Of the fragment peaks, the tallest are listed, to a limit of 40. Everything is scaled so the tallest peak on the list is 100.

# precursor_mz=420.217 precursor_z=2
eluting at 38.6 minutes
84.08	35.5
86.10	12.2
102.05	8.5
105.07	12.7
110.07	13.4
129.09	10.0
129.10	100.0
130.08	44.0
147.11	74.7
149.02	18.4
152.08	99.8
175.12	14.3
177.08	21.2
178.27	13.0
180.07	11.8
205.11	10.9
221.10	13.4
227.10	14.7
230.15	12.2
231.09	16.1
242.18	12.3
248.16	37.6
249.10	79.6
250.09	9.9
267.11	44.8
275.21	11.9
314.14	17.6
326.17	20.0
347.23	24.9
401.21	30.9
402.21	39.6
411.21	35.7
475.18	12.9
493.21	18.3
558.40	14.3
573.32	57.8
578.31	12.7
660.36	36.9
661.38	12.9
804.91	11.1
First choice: [+42.0106]-HSPEVTK
Confidence: good
Modified residues: acetylation on the N-terminus
Molecular formula: C36H58N10O13
Calculated monoisotopic mass: 838.4185 Da
Intensity explained: 71%
Bond coverage: 5 of 6
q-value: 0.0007
Order taken from the database: P3-E4
Fragment assignments:
84.08	35.5 imm(K-NH3)
86.10	12.2 none
102.05	8.5 imm(E)
105.07	12.7 none
110.07	13.4 imm(H)
129.09	10.0 none
129.10	100.0 y1-H2O
130.08	44.0 y1-NH3
147.11	74.7 y1
149.02	18.4 none
152.08	99.8 a1
175.12	14.3 none
177.08	21.2 none
178.27	13.0 none
180.07	11.8 b1
205.11	10.9 none
221.10	13.4 none
227.10	14.7 internal PE
230.15	12.2 y2-H2O
231.09	16.1 none
242.18	12.3 none
248.16	37.6 y2
249.10	79.6 b2-H2O
250.09	9.9 none
267.11	44.8 b2
275.21	11.9 none
314.14	17.6 none
326.17	20.0 internal PEV
347.23	24.9 y3
401.21	30.9 none
402.21	39.6 none
411.21	35.7 precursor-H2O^2
475.18	12.9 b4-H2O
493.21	18.3 b4
558.40	14.3 none
573.32	57.8 y5
578.31	12.7 none
660.36	36.9 y6
661.38	12.9 none
804.91	11.1 none

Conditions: Experimental condition: organism: Saccharomyces cerevisiae. Protease used: trypsin. Ions fragmented via HCD.